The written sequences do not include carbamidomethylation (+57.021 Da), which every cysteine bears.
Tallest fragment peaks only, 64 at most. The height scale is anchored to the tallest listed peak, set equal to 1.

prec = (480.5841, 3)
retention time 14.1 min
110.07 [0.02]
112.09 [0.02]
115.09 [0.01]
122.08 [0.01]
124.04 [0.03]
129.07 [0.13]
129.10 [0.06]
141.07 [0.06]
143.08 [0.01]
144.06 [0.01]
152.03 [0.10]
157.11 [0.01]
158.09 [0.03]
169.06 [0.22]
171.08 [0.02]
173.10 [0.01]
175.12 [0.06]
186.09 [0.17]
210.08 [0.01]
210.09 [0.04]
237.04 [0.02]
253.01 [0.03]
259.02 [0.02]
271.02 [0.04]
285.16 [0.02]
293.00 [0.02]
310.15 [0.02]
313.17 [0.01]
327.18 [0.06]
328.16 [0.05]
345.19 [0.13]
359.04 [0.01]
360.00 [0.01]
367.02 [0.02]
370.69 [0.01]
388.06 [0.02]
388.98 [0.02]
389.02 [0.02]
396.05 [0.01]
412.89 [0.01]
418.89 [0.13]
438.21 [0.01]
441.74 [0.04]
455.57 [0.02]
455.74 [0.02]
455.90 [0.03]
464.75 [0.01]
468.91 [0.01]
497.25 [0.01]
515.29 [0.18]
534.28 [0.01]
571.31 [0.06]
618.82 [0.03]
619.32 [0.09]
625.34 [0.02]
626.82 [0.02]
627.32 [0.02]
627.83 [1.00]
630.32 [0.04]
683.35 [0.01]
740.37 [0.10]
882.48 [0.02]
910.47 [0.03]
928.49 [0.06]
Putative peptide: GQP(+15.99)GRP(+15.99)GKDGLP(+15.99)GR (prob. 0.75)
Measured neutral mass: 1438.730 Da
Peak labels:
175.12: y1
345.19: y3
173.10: y3^2
515.29: y5
630.32: y6
928.49: y9
464.75: y9^2
571.31: y11^2
627.83: y12^2
418.89: y12^3
186.09: b2
157.11: y1-H2O
327.18: y3-H2O
328.16: y3-NH3
910.47: y9-H2O
455.74: y9-H2O^2
534.28: y10-NH3^2
618.82: y12-H2O^2
619.32: y12-NH3^2
683.35: y13-NH3^2
169.06: b2-NH3
158.09: a2
143.08: P(+15.99)G-CO internal
171.08: P(+15.99)G internal
625.34: P(+15.99)GRP(+15.99)GK internal
112.09: imm R-NH3

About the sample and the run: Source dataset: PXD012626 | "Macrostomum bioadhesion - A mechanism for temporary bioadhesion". Sampled organism(s): Macrostomum lignano. Recorded for this sample: strain: DV1. Proteins were cut into peptides with trypsin. For these measurements the instrument was Q Exactive and fragmentation was done by HCD.